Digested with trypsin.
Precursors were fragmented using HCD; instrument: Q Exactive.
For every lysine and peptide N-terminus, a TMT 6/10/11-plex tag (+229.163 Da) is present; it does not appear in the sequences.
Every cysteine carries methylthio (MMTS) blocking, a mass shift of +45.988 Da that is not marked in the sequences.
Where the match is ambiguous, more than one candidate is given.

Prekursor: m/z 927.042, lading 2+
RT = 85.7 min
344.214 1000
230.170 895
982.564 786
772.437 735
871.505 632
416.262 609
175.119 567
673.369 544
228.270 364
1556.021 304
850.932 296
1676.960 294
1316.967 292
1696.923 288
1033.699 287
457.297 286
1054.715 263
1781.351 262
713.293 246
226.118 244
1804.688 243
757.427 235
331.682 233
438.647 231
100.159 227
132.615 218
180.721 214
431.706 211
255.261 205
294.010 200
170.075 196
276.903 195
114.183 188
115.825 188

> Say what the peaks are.
344.214 b1
230.170 tag ion
982.564 y8
772.437 b5
871.505 b6
416.262 y3
175.119 y1
673.369 b4
457.297 b2
226.118 int PQ

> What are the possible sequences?
NLSEVVPQLLDQLR
Confidence: almost certain

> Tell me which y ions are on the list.
y1, y3 and y8.

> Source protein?
Laminin subunit alpha-4 (LAMA4, G1SXN3), residues 696 to 709.

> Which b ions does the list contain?
b1, b2, b4, b5 and b6.